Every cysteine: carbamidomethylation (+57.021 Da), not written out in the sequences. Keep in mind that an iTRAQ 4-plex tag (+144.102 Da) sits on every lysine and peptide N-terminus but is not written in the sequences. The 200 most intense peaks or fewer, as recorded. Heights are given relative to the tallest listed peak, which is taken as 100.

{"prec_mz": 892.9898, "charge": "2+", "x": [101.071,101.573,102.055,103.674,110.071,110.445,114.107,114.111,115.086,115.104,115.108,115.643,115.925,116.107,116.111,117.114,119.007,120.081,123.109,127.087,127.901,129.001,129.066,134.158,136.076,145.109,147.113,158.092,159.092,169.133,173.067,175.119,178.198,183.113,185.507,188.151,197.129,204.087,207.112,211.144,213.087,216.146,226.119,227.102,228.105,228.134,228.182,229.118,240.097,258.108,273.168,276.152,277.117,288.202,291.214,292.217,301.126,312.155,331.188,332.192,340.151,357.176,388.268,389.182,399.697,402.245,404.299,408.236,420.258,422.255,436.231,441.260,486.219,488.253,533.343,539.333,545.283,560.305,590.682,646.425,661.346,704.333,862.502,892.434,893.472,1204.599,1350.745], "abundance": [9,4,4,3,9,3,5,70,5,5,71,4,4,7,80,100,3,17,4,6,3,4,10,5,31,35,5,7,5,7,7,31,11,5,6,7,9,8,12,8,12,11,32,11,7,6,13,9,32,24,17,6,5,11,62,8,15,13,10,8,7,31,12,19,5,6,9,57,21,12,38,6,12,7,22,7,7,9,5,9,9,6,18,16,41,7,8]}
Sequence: AGYPQYVSEILEK, 0.99
Modifications: only the fixed ones; Mass error: +2.8 ppm; Matched intensity: 54%; Bond coverage: 9 of 12; From protein: Leucine-rich PPR motif-containing protein, mitochondrial (Lrpprc, Q6PB66); Position in protein: 314-326
Ions assigned: 291.214 y1, 420.258 y2, 533.343 y3, 646.425 y4, 862.502 y6, 216.146 b1, 273.168 b2, 436.231 b3, 661.346 b5, 402.245 y2-18, 188.151 a1, 408.236 a3, 389.182 YPQ internal, 488.253 PQYV internal, 101.071 immonium Q, 102.055 immonium E, 136.076 immonium Y, 145.109 tag ion, 114.107 reporter ion, 114.111 reporter ion, 115.104 reporter ion, 115.108 reporter ion, 116.107 reporter ion, 116.111 reporter ion, 117.114 reporter ion, 292.217 y1 M+1

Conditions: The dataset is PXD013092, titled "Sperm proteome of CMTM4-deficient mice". The sample derives from Mus musculus. Experimental condition: material: sperm; itraq mix: Cmtm4 knockout and wild type. Protease for the digest: trypsin. Recorded on Q Exactive.